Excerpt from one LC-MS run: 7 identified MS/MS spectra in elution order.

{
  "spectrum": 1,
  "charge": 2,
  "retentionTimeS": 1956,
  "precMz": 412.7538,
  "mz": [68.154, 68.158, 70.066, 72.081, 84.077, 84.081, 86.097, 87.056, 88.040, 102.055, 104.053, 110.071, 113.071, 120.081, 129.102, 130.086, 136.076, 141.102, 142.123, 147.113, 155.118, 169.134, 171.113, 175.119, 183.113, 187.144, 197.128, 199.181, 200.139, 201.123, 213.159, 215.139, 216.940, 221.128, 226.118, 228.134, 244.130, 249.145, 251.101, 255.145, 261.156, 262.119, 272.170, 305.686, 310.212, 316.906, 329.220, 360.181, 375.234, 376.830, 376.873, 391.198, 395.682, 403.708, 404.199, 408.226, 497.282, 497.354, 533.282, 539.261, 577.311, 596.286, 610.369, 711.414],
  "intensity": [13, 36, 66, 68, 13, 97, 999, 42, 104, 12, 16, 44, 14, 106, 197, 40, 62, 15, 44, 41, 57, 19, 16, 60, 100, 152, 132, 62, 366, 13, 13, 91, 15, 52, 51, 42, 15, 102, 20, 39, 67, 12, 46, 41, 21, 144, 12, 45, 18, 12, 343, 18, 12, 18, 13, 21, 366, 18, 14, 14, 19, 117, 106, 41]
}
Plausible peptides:
- LTLPQPR (0.98)
Molecular formula: C37H65N11O10
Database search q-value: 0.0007
Protein's organism: Saccharomyces cerevisiae
Fragment assignments:
  70.07 imm(P)
  86.10 imm(L/I)
  175.12 y1
  187.14 a2
  197.13 b2-H2O
  215.14 b2
  226.12 internal PQ
  249.15 y4^2
  255.15 y2-NH3
  272.17 y2
  305.69 y5^2
  310.21 b3-H2O
  497.28 y4
  610.37 y5
  711.41 y6

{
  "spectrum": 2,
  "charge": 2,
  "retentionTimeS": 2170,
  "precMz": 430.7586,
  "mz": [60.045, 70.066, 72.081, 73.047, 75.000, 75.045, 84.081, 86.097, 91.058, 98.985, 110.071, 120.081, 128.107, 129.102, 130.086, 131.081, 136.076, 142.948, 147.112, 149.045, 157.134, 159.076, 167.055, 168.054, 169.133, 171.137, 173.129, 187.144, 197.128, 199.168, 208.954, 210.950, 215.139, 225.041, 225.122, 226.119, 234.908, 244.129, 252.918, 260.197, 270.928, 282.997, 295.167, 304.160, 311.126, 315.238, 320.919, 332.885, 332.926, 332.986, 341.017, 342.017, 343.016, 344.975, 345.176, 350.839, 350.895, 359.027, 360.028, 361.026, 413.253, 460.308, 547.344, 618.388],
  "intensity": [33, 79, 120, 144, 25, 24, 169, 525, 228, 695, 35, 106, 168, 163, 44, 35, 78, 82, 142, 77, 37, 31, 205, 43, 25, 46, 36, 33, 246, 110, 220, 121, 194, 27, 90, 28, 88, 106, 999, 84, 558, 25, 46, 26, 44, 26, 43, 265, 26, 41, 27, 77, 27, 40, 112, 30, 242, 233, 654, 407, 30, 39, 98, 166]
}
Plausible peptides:
- ELASSILK (0.99)
Molecular formula: C38H69N9O13
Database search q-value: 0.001
Protein's organism: Saccharomyces cerevisiae
Fragment assignments:
  60.05 imm(S)
  84.08 imm(K-NH3)
  86.10 imm(L/I)
  129.10 y1-H2O
  130.09 y1-NH3
  147.11 y1
  215.14 a2
  225.12 b2-H2O
  260.20 y2
  460.31 y4
  547.34 y5
  618.39 y6

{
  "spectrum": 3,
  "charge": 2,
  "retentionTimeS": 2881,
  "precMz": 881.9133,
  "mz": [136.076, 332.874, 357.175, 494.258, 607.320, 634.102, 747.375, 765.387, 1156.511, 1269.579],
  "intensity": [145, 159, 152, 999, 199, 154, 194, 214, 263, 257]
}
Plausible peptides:
- [Acetyl]-SINLHSAPEYDPSYK (0.90)
Molecular formula: C79H115N19O27
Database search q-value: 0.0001
Protein's organism: Saccharomyces cerevisiae
Fragment assignments:
  136.08 imm(Y)
  357.18 b3
  494.26 y4
  607.32 b5
  747.38 b7-H2O
  765.39 b7
  1156.51 y10
  1269.58 b11

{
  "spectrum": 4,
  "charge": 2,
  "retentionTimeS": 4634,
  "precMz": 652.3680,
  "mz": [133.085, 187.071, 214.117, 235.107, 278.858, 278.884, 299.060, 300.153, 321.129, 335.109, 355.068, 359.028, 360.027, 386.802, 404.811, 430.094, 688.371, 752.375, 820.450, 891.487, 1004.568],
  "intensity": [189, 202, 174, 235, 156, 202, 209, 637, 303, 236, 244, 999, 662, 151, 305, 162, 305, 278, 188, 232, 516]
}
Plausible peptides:
- DALLANALFDLK (0.90)
Molecular formula: C60H98N14O18
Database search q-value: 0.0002
Protein's organism: Saccharomyces cerevisiae
Fragment assignments:
  187.07 b2
  300.15 b3
  820.45 y7
  891.49 y8
  1004.57 y9

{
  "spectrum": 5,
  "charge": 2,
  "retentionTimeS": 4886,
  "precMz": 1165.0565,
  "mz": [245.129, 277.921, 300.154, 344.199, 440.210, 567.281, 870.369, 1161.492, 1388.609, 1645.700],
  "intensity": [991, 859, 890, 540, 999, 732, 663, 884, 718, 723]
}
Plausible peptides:
- LADISAIEQNLSGFGMDFSGEK (0.90)
Molecular formula: C101H157N25O36S
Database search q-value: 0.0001
Protein's organism: Saccharomyces cerevisiae
Fragment assignments:
  300.15 b3
  567.28 y5
  870.37 y8
  1161.49 y11
  1388.61 y13
  1645.70 y15

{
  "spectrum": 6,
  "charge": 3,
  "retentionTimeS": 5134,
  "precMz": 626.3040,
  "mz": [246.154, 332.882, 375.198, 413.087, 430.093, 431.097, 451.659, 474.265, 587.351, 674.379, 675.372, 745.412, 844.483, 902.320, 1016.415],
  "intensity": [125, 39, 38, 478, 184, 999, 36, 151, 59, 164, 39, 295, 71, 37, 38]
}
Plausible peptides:
- VDDEGDMASLVASIVEAR (0.90)
Molecular formula: C77H129N21O31S
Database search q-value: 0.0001
Protein's organism: Saccharomyces cerevisiae
Fragment assignments:
  246.15 y2
  375.20 y3
  474.27 y4
  587.35 y5
  674.38 y6
  745.41 y7
  844.48 y8
  902.32 b9-H2O

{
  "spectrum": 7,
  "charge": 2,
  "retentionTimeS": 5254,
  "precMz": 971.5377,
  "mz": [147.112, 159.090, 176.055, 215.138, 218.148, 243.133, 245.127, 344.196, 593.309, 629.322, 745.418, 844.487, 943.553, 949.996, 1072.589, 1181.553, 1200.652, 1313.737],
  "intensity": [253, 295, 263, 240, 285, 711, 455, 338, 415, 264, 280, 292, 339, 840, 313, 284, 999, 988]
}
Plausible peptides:
- IELSWLQEVVTNAAAVAK (0.99)
Molecular formula: C88H144N22O27
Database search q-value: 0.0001
Protein's organism: Saccharomyces cerevisiae
Fragment assignments:
  147.11 y1
  159.09 imm(W)
  215.14 a2
  218.15 y2
  243.13 b2
  629.32 b5
  745.42 y8
  844.49 y9
  943.55 y10
  1072.59 y11
  1200.65 y12
  1313.74 y13

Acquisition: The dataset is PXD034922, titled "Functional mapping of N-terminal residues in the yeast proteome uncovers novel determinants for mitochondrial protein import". Taxon: Saccharomyces cerevisiae. The sample: strain: BY4741; material: cells; genotype: NAT3-protein A tagged; treatment: bait Nat3p (NatB); extract: IgG affinity purification of translating ribosomes (sel-TRAP). The peptides result from digestion with trypsin. Instrument: Q Exactive; fragmentation: HCD.